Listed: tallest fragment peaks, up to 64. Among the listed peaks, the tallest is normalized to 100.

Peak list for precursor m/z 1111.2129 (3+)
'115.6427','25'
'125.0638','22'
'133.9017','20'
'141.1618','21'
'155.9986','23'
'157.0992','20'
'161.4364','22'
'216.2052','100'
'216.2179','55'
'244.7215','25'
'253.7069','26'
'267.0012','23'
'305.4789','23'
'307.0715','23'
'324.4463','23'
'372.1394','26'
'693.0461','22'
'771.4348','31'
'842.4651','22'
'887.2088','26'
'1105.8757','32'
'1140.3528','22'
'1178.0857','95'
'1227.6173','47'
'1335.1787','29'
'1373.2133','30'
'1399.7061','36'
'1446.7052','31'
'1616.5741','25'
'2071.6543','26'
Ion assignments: 771.4348 (y6); 842.4651 (y7 +A); 1446.7052 (y13); 1178.0857 (y21++); 1227.6173 (y22++ +V); 372.1394 (b3 +[Acetyl]-AEE)
Top hit: [Acetyl]-AEEYKNTVPEQETPKVATEESSAPEIKER (prob. 0.90)
Formula: C142H227N37O55
Precursor error: +2.0 ppm
Bonds covered: 6 of 28
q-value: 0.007
Protein match: Dehydrin ERD10 (ERD10, P42759)
Residues: 2-30
Protein's organism: Arabidopsis thaliana
Measured neutral mass: 3330.617 Da
Stretches of unproven order: A1-E3, Y4-T7, P9-V16, A17-S22, P24-R29

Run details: The sample derives from Arabidopsis thaliana. Conditions of this sample: strain: Col-0; material: leaf (rosette); time: 6 weeks; extract: TCA/acetone extract, SCX peptide enrichment. The digest was prepared with trypsin. Spectra from Q Exactive HF-X.